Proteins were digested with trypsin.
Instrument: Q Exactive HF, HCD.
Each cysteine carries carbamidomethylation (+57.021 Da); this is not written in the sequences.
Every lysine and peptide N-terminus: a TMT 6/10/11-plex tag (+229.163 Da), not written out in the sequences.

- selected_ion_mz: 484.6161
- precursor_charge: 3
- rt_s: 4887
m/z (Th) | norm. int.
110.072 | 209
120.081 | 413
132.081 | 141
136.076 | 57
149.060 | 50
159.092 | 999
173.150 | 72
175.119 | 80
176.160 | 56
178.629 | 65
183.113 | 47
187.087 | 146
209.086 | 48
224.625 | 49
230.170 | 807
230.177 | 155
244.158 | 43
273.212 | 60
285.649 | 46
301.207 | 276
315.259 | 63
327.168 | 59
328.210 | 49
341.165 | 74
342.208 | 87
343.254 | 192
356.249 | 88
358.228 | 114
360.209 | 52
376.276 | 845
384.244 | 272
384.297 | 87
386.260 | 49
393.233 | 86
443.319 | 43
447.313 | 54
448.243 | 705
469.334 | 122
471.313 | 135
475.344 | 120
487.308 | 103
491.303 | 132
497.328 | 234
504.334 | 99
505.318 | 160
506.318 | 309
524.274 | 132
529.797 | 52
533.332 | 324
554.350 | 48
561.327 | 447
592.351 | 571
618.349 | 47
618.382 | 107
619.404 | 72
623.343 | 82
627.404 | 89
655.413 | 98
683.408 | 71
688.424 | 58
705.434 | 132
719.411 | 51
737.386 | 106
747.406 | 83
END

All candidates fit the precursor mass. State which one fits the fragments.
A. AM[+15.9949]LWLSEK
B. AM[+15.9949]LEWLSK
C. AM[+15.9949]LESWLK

A.

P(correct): 99%
Matched peaks: 376.276 (y1); 505.318 (y2); 592.351 (y3); 705.434 (y4); 301.207 (b1); 448.243 (b2); 561.327 (b3); 747.406 (b4); 487.308 (y2-H2O); 244.158 (y2-H2O^2); 384.244 (b2-CH4SO); 497.328 (b3-CH4SO); 683.408 (b4-CH4SO); 273.212 (a1); 533.332 (a3); 719.411 (a4); 159.092 (imm(W)); 230.170 (intact tag)